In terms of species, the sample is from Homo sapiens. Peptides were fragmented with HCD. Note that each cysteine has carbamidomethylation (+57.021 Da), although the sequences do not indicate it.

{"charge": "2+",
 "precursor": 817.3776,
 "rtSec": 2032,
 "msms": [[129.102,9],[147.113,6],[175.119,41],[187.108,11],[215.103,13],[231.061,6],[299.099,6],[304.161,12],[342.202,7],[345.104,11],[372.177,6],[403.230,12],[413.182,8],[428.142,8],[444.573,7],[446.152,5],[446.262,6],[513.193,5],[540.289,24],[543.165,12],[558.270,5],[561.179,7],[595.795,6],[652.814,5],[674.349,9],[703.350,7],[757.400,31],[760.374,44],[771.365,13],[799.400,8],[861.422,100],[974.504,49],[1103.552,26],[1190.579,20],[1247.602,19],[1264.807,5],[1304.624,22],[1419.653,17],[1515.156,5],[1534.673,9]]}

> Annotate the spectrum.
175.119: y1+ +R, 304.161: y2+ +E, 403.230: y3+ +V, 540.289: y4+ +H, 703.350: y5+ +Y, 760.374: y6+ +G, 861.422: y7+ +T, 974.504: y8+ +I, 1103.552: y9+ +E, 1190.579: y10+ +S, 595.795: y10++, 1247.602: y11+ +G, 1304.624: y12+ +G, 652.814: y12++, 1419.653: y13+ +D, 1534.673: y14+ +D, 215.103: b2+ +VD, 513.193: b6-H2O+, 187.108: a2+, 231.061: int DD, 345.104: int DDGG

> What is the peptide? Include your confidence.
* VDDGGSEITGYHVER [firm, 99%]